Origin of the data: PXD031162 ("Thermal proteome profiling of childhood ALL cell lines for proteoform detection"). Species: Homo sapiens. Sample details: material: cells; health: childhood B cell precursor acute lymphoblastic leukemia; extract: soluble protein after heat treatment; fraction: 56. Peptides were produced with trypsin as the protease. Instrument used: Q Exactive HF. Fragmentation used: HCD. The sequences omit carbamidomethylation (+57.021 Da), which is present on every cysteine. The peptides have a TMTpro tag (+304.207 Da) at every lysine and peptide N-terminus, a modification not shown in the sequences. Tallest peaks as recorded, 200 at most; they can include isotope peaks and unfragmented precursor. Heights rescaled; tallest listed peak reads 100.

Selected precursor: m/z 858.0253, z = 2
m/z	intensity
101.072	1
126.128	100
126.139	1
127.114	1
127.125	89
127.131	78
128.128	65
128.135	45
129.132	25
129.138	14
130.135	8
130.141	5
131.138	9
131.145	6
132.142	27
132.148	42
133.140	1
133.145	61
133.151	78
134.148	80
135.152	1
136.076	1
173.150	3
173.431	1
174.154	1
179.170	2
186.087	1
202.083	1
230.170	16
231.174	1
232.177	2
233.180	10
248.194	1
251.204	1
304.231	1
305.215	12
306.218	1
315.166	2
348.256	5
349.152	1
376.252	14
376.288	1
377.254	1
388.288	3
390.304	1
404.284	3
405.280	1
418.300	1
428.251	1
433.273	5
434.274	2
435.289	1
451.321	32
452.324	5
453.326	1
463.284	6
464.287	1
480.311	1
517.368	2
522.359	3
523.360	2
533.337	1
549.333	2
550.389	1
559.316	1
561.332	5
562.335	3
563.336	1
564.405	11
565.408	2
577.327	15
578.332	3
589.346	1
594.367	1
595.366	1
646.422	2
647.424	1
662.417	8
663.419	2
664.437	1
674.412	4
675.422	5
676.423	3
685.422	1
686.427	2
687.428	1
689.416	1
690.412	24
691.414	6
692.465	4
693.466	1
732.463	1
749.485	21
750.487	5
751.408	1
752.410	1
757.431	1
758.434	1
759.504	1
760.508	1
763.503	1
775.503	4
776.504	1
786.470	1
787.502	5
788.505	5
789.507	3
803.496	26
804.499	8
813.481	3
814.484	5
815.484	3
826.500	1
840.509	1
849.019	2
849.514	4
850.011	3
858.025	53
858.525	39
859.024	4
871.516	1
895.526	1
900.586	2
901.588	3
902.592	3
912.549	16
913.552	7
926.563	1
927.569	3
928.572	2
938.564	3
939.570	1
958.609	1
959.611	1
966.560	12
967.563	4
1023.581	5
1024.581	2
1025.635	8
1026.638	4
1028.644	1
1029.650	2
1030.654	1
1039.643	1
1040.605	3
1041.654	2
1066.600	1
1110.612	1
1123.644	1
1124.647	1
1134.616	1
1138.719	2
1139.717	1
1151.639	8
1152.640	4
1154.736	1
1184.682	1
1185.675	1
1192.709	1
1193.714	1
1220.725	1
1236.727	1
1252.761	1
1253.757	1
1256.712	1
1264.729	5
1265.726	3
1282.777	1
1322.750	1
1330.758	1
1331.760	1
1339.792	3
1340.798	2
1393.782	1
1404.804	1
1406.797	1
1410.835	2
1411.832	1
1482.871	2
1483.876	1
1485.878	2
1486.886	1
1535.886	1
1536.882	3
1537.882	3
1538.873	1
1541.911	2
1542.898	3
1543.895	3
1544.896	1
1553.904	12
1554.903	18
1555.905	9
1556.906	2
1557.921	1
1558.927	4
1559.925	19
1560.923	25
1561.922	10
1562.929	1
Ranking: {"ASNLLYGQLK": "confident"}
Formula: C66[13C]14H133N15[15N]4O21
Calculated mass: 1714.0275 Da
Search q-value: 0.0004
Species: Homo sapiens
Order taken from the database: none
Explained peaks: {"451.321": "y1", "564.405": "y2", "692.465": "y3", "749.485": "y4", "912.549": "y5", "1025.635": "y6", "1138.719": "y7", "1252.761": "y8", "1339.792": "y9", "376.252": "b1", "463.284": "b2", "577.327": "b3", "690.412": "b4", "803.496": "b5", "966.560": "b6", "1023.581": "b7", "1151.639": "b8", "1264.729": "b9", "732.463": "y4-NH3", "895.526": "y5-NH3", "559.316": "b3-H2O", "786.470": "b5-NH3", "1134.616": "b8-NH3", "348.256": "a1", "435.289": "a2", "549.333": "a3", "662.417": "a4", "775.503": "a5", "938.564": "a6", "1123.644": "a8", "1236.727": "a9", "849.019": "prec-H2O²⁺", "849.514": "prec-NH3²⁺", "858.025": "prec²⁺", "186.087": "int(GQ)", "202.083": "int(SN)", "315.166": "int(SNL)", "349.152": "int(YGQ)", "428.251": "int(SNLL)", "101.072": "imm. Q", "136.076": "imm. Y", "305.215": "tag ion", "126.128": "reporter ion", "127.125": "reporter ion", "127.131": "reporter ion", "128.128": "reporter ion", "128.135": "reporter ion", "129.132": "reporter ion", "129.138": "reporter ion", "130.135": "reporter ion", "130.141": "reporter ion", "131.138": "reporter ion", "131.145": "reporter ion", "132.142": "reporter ion", "132.148": "reporter ion", "133.140": "reporter ion", "133.145": "reporter ion", "133.151": "reporter ion", "134.148": "reporter ion", "135.152": "reporter ion", "306.218": "tag ion iso1", "377.254": "b1 iso1", "452.324": "y1 iso1", "453.326": "y1 iso2", "464.287": "b2 iso1", "565.408": "y2 iso1", "578.332": "b3 iso1", "663.419": "a4 iso1", "691.414": "b4 iso1", "693.466": "y3 iso1", "750.487": "y4 iso1", "776.504": "a5 iso1", "804.499": "b5 iso1", "850.011": "prec-NH3²⁺ iso1", "858.525": "prec²⁺ iso1", "859.024": "prec²⁺ iso2", "913.552": "y5 iso1", "939.570": "a6 iso1", "967.563": "b6 iso1", "1024.581": "b7 iso1", "1026.638": "y6 iso1", "1124.647": "a8 iso1", "1139.717": "y7 iso1", "1152.640": "b8 iso1", "1253.757": "y8 iso1", "1265.726": "b9 iso1", "1340.798": "y9 iso1"}